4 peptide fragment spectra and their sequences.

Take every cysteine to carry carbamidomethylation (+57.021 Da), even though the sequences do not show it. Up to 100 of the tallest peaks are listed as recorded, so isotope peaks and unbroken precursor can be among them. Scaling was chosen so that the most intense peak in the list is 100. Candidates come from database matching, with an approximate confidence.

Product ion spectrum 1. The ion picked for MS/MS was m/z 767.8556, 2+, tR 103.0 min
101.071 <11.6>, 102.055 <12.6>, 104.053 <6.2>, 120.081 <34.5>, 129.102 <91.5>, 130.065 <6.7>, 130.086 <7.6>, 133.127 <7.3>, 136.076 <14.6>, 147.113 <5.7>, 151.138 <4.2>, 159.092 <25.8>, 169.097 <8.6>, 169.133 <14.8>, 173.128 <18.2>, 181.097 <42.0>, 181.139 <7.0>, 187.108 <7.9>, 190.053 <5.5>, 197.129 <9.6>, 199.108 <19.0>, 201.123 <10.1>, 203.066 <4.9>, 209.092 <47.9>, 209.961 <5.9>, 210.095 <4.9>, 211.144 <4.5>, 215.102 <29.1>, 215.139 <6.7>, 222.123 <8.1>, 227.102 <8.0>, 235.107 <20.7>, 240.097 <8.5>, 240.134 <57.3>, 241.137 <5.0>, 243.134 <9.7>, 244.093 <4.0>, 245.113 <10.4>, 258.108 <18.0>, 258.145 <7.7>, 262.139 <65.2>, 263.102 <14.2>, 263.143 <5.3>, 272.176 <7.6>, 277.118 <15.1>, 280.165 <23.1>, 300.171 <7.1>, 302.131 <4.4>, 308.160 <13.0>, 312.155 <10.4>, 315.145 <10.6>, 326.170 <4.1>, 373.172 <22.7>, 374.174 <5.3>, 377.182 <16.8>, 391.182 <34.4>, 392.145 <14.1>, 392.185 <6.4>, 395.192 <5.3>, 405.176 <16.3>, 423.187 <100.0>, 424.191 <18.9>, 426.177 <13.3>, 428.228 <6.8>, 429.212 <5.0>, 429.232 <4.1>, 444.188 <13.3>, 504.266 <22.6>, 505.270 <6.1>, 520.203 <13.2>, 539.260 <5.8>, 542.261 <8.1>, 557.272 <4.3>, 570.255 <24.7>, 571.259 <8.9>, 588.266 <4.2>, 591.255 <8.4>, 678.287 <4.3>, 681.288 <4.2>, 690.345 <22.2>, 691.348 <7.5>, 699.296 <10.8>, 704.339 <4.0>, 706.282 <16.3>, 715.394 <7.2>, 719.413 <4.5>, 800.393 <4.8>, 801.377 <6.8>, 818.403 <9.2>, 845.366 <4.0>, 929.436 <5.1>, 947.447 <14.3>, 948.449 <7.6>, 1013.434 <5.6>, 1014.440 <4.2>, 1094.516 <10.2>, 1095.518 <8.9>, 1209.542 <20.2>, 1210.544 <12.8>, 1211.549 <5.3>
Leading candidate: EPVDFEQWIEKD
Confidence in the match: 99%
Identified fragments: 262.139 (y2), 391.182 (y3), 504.266 (y4), 690.345 (y5), 818.403 (y6), 947.447 (y7), 1094.516 (y8), 1209.542 (y9), 227.102 (b2), 326.170 (b3), 588.266 (b5), 845.366 (b7), 245.113 (y2-17), 373.172 (y3-18), 800.393 (y6-18), 801.377 (y6-17), 929.436 (y7-18), 209.092 (b2-18), 308.160 (b3-18), 423.187 (b4-18), 570.255 (b5-18), 699.296 (b6-18), 1013.434 (b8-18), 102.055 (a1), 199.108 (a2), 169.133 (int(PV-28)), 187.108 (int(VD-28)), 197.129 (int(PV)), 215.102 (int(VD)), 215.139 (int(IE-28)), 235.107 (int(DF-28)), 240.097 (int(EQ-18)), 240.134 (int(EK-18)), 243.134 (int(IE)), 258.108 (int(EQ)), 258.145 (int(EK)), 263.102 (int(DF)), 272.176 (int(WI-28)), 277.118 (int(FE)), 300.171 (int(WI)), 312.155 (int(PVD)), 315.145 (int(QW)), 392.145 (int(DFE)), 405.176 (int(FEQ)), 426.177 (int(EQW-18)), 428.228 (int(QWI)), 429.212 (int(WIE)), 444.188 (int(EQW)), 520.203 (int(DFEQ)), 557.272 (int(EQWI)), 591.255 (int(FEQW)), 101.071 (immonium Q), 120.081 (immonium F), 159.092 (immonium W), 210.095 (b2-18 13C), 241.137 (int(EK-18) 13C), 263.143 (y2 13C), 374.174 (y3-18 13C), 392.185 (y3 13C), 424.191 (b4-18 13C), 429.232 (int(QWI) 13C), 505.270 (y4 13C), 571.259 (b5-18 13C), 691.348 (y5 13C), 948.449 (y7 13C), 1014.440 (b8-18 13C), 1095.518 (y8 13C), 1210.544 (y9 13C), 1211.549 (y9 13C2)

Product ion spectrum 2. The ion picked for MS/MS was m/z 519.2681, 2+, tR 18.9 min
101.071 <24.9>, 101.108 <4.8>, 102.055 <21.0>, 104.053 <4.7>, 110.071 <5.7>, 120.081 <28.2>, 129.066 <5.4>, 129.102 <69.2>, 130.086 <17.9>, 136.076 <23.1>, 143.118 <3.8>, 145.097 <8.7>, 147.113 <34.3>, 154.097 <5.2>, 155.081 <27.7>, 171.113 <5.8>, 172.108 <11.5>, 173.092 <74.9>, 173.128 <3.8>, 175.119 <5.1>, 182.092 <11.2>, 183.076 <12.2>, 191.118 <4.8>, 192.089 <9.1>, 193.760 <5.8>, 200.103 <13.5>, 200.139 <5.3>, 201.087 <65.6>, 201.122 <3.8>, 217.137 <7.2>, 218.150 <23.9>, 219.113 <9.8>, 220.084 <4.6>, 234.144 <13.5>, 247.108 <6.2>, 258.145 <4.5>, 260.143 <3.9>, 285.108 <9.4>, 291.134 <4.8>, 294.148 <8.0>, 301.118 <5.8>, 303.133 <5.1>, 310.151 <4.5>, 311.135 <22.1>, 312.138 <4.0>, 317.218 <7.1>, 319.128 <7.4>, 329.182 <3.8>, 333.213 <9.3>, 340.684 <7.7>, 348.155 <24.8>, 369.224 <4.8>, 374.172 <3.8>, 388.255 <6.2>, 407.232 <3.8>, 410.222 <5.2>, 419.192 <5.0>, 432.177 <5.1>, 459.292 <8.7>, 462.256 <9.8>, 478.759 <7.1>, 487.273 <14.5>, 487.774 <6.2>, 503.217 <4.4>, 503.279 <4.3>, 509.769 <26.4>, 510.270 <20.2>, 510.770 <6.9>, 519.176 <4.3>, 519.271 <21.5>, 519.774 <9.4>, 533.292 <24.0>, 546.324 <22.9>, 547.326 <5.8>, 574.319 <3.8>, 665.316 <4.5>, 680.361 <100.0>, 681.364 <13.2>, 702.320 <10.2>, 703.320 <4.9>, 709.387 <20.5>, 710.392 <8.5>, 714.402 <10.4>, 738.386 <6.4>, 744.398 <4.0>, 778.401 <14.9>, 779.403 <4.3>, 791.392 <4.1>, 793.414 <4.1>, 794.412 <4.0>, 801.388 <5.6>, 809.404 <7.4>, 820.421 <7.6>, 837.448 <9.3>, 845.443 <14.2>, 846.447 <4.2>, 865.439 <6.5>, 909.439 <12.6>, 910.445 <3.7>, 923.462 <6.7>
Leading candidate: QAQYSAAVAK at M+1
Confidence in the match: 90%
Identified fragments: 147.113 (y1), 218.150 (y2), 317.218 (y3), 388.255 (y4), 459.292 (y5), 546.324 (y6), 709.387 (y7), 837.448 (y8), 200.103 (b2), 129.102 (y1-18), 130.086 (y1-17), 200.139 (y2-18), 201.122 (y2-17), 820.421 (y8-17), 410.222 (y8-18(2+)), 182.092 (b2-18), 183.076 (b2-17), 310.151 (b3-18), 311.135 (b3-17), 702.320 (b7-18), 801.388 (b8-18), 101.071 (a1), 172.108 (a2), 509.769 (prec-18(2+)), 329.182 (int(SAAV)), 101.108 (immonium K), 136.076 (immonium Y), 312.138 (b3-17 13C), 510.270 (prec-18(2+) 13C), 510.770 (prec-18(2+) 13C2), 547.326 (y6 13C), 703.320 (b7-18 13C), 710.392 (y7 13C)

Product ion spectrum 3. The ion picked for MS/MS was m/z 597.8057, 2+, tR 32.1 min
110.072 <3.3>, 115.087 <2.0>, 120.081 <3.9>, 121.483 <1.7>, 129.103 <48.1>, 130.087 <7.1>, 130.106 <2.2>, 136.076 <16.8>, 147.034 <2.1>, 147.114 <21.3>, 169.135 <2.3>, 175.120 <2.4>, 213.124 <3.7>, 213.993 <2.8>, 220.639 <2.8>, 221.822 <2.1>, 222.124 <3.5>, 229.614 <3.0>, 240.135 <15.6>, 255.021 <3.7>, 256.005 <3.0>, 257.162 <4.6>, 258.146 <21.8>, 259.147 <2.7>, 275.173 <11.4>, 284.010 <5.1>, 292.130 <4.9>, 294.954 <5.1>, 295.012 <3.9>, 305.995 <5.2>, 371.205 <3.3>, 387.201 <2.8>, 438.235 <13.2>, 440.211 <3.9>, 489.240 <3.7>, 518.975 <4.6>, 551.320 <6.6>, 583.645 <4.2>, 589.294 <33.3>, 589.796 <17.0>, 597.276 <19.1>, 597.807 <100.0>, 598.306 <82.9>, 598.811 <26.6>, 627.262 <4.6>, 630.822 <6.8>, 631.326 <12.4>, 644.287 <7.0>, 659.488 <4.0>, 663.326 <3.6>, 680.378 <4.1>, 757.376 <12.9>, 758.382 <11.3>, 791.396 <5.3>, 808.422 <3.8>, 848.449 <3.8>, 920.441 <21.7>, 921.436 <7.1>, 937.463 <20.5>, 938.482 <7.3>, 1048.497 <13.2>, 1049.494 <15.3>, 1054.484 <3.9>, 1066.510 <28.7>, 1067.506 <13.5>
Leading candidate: KEEQELYQK
Confidence in the match: 99%
Identified fragments: 147.114 (y1), 275.173 (y2), 438.235 (y3), 551.320 (y4), 808.422 (y6), 937.463 (y7), 1066.510 (y8), 258.146 (b2), 644.287 (b5), 757.376 (b6), 920.441 (b7), 1048.497 (b8), 129.103 (y1-18), 130.087 (y1-17), 257.162 (y2-18), 791.396 (y6-17), 240.135 (b2-18), 627.262 (b5-17), 589.294 (prec-17(2+)), 597.807 (prec(2+)), 292.130 (int(YQ)), 136.076 (immonium Y), 130.106 (y1-18 13C), 259.147 (b2 13C), 589.796 (prec-17(2+) 13C), 598.306 (prec(2+) 13C), 598.811 (prec(2+) 13C2), 758.382 (b6 13C), 921.436 (b7 13C), 1049.494 (b8 13C), 1067.506 (y8 13C)

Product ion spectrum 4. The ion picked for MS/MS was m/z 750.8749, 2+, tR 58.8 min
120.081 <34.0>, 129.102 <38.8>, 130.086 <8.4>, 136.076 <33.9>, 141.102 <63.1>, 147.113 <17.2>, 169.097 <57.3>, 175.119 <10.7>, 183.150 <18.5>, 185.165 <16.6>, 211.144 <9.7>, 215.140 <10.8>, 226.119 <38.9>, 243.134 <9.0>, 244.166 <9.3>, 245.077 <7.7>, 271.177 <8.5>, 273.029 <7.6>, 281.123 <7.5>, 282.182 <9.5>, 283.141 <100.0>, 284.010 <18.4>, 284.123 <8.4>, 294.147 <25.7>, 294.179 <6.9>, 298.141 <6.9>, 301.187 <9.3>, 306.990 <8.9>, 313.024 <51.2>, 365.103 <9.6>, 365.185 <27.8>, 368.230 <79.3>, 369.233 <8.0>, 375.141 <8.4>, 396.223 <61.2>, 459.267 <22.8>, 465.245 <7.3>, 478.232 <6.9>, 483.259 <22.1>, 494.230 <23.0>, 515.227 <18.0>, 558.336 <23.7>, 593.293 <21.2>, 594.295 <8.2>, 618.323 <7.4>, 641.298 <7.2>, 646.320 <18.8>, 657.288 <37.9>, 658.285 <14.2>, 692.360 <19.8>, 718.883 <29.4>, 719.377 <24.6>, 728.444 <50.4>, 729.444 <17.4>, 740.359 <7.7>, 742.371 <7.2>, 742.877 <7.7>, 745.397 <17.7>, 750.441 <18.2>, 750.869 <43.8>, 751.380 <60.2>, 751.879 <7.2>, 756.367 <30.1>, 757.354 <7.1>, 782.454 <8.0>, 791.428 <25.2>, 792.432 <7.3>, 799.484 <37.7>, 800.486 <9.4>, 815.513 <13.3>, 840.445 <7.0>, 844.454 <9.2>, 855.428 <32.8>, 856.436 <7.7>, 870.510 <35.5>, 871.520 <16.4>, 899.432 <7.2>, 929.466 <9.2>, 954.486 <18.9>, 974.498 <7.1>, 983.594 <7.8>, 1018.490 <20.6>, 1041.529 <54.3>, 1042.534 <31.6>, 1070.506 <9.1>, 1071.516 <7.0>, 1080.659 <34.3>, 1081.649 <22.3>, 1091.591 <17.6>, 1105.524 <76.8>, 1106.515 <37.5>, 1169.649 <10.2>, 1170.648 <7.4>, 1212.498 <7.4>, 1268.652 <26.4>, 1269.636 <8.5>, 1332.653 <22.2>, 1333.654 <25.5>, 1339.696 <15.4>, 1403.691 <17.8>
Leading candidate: PAGGISYVVYEAM(+15.99)K
Confidence in the match: 99%
Identified fragments: 147.113 (y1), 294.147 (y2), 365.185 (y3), 494.230 (y4), 657.288 (y5), 756.367 (y6), 855.428 (y7), 1018.490 (y8), 1105.524 (y9), 1332.653 (y12), 1403.691 (y13), 169.097 (b2), 226.119 (b3), 283.141 (b4), 396.223 (b5), 483.259 (b6), 646.320 (b7), 844.454 (b9), 129.102 (y1-18), 130.086 (y1-17), 301.187 (y3-64), 593.293 (y5-64), 692.360 (y6-64), 791.428 (y7-64), 1041.529 (y9-64), 1268.652 (y12-64), 1339.696 (y13-64), 465.245 (b6-18), 141.102 (a2), 368.230 (a5), 618.323 (a7), 750.869 (prec(2+)), 136.076 (immonium Y), 369.233 (a5 13C), 594.295 (y5-64 13C), 658.285 (y5 13C), 792.432 (y7-64 13C), 856.436 (y7 13C), 1042.534 (y9-64 13C), 1333.654 (y12 13C)

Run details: The sample under study is from Homo sapiens. Fragmented using HCD.